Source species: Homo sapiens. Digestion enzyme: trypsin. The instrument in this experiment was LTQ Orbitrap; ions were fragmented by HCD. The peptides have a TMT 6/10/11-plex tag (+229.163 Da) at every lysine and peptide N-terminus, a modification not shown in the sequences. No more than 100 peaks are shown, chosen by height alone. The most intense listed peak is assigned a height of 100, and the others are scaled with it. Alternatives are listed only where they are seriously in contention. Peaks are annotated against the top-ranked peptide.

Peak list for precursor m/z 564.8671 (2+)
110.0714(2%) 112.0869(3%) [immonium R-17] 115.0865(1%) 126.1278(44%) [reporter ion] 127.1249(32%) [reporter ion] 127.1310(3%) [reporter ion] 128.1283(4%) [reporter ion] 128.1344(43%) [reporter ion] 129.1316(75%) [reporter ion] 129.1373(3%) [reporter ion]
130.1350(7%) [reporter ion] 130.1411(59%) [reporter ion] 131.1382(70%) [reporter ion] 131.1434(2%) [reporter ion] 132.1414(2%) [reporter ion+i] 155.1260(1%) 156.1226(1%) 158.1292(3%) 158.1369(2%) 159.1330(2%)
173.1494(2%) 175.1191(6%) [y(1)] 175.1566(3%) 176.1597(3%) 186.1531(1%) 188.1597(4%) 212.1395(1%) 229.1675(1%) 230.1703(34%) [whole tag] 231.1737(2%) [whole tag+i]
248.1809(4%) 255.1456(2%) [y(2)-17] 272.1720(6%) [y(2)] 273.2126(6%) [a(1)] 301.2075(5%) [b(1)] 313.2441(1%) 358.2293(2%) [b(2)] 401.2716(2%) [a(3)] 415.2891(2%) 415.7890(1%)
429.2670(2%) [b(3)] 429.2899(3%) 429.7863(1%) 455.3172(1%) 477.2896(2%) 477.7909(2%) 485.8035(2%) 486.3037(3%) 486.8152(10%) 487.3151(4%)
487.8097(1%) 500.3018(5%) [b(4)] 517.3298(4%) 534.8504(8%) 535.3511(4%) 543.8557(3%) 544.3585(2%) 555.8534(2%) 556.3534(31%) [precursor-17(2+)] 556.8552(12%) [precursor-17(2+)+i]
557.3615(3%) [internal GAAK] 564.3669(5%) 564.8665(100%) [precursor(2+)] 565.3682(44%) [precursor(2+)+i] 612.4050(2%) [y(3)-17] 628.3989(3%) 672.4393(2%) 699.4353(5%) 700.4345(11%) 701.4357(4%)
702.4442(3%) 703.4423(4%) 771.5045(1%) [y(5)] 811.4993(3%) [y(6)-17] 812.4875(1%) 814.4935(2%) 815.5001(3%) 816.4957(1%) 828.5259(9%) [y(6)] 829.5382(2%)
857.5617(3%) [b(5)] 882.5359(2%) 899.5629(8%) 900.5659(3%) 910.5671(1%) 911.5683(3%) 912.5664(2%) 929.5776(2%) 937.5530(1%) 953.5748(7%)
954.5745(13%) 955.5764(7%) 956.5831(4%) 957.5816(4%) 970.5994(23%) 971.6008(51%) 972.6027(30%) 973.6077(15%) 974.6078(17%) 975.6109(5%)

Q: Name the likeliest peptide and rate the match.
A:
1. AGAAKPR (0.99)

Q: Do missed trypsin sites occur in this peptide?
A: Missed sites: 0.

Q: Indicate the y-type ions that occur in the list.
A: y1, y2, y5 and y6.

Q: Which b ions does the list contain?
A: b1, b2, b3, b4 and b5.